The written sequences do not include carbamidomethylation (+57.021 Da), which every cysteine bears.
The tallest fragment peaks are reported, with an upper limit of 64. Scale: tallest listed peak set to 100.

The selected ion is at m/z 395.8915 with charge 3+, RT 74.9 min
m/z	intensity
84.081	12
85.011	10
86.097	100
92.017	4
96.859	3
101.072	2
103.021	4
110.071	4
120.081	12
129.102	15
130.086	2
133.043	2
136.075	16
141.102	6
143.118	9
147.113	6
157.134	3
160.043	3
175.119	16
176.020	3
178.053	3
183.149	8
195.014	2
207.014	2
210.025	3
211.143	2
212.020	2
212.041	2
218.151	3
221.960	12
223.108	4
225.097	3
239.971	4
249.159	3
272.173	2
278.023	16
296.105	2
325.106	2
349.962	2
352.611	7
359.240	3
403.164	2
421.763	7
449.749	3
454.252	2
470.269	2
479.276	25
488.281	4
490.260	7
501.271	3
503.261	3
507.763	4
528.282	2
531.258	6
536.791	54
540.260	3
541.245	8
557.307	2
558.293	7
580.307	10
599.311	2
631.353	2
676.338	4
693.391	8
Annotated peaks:
- imm(L/I), 86.097
- y1, 175.119
- y3, 359.240
- y7(2+), 421.763
- y4-H2O, 470.269
- y8(2+), 479.276
- y4, 488.281
- y9-NH3(2+), 528.282
- y9(2+), 536.791
- b5, 599.311
Candidate: IDDRVVEAIR
Reliability: firm
PTMs: none | Precursor error: +1.1 ppm | Matched intensity: 44% | Protein: Acetate kinase (ackA, Q9I5A4) | Position in protein: 101-110 | Species: Pseudomonas aeruginosa | Neutral mass: 1184.653 Da

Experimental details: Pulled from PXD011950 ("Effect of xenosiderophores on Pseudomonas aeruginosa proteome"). The sample under study is from Pseudomonas aeruginosa PAO1. Recorded for this sample: strain: PAO1; material: cell lysate; medium: iron-starvation medium. The proteins had been digested by trypsin. The spectra were recorded on Q Exactive.